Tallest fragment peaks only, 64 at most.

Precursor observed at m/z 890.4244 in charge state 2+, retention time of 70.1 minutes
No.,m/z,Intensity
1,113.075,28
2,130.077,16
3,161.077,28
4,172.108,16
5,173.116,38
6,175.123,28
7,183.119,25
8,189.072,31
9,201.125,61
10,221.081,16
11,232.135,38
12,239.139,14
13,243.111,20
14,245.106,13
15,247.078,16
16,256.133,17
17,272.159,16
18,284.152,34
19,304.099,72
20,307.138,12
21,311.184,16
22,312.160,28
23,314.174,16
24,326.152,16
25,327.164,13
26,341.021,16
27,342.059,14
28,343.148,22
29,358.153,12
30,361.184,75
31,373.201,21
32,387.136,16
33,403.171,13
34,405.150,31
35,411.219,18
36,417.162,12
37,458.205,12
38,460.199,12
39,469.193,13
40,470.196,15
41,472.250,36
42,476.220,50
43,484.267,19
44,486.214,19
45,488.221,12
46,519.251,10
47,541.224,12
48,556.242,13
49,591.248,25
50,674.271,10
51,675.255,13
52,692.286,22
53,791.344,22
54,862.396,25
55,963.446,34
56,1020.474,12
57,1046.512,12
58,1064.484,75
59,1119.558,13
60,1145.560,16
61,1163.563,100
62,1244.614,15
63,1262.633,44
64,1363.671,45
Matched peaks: 161.077 = a_2+, 175.123 = y_1+, 189.072 = b_2+, 201.125 = int TV, 247.078 = int MD, 304.099 = b_3+, 361.184 = y_3+, 458.205 = y_4-H2O+, 476.220 = y_4+, 591.248 = y_5+, 674.271 = y_6-H2O+, 675.255 = y_6-NH3+, 692.286 = y_6+, 791.344 = y_7+, 862.396 = y_8+, 963.446 = y_9+, 1064.484 = y_10+, 1145.560 = y_11-H2O+, 1163.563 = y_11+, 1244.614 = y_12-H2O+, 1262.633 = y_12+, 1363.671 = y_13+
Matches:
- GMDITVVTTAVTDDEGR (99%)
PTMs: none; Calculated monoisotopic mass: 1778.8356 Da; Neutral mass: 1778.834 Da

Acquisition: Species sampled: Corynebacterium glutamicum ATCC 13032. Sample details: strain: ATCC 13032; genotype: wild type; material: cells; medium: glucose minimal medium; time: late exponential phase; treatment: regular iron; dose: 36 µM iron. The peptides result from digestion with trypsin. Tandem mass spectra were obtained on TripleTOF 6600.